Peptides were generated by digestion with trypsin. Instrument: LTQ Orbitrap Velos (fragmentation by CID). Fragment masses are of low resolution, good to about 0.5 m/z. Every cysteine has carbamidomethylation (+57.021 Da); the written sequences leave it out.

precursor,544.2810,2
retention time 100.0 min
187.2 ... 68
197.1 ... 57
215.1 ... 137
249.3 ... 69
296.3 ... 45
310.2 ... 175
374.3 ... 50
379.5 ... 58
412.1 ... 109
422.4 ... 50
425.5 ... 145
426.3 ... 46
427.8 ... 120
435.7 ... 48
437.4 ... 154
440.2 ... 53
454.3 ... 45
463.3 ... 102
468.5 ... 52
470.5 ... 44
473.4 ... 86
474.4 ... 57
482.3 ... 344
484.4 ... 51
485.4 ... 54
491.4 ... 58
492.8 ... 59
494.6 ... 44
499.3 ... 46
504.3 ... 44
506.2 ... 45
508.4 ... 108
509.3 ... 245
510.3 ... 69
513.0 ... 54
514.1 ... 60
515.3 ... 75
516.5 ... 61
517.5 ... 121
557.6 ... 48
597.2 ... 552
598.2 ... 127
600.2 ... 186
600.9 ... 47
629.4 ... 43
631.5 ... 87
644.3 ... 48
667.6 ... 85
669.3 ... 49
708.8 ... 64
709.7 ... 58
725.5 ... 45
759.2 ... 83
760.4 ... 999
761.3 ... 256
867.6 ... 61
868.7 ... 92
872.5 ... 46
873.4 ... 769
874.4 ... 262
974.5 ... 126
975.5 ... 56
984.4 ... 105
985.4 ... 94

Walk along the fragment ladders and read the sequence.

Precursor m/z 544.2810, charge 2+, neutral mass 1086.547 Da.

y ions in order from the C-terminus, measured from water plus a proton (19.018):
y2 296.3: +277.3 = a gap that could be N + Y
y3 482.3: +186.0 = W
y4 597.2: +114.9 = D
y5 760.4: +163.2 = Y
y6 873.4: +113.0 = L/I
y7 974.5: +101.1 = T
Remaining mass between the last y ion and MH+: 113.1 = L/I

b ions: N-terminus first, starting mass one proton (1.007):
b2 215.1: +214.1 = a gap that could be D + V, or L/I + T
b4 491.4: +276.3 = a gap that could be E + F, or E + M(+15.99), or L/I + Y

From these steps alone: LTLYDW<gap 277.3>. Read L as L or I.

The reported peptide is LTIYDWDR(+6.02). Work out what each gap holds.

277.3: DR(+6.02), 277.148 by calculation
The whole peptide comes to 1086.544 Da, against 1086.547 measured.

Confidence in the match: confident
Identified fragments:
mz,ion
760.4,y5
873.4,y6
597.2,y4
482.3,y3
874.4,y6 13C
761.3,y5 13C
310.2,b3-H2O
437.4,y6++
215.1,b2
598.2,y4 13C
974.5,y7
463.3,a4
187.2,a2
491.4,b4
197.1,b2-H2O
975.5,y7 13C
296.3,y2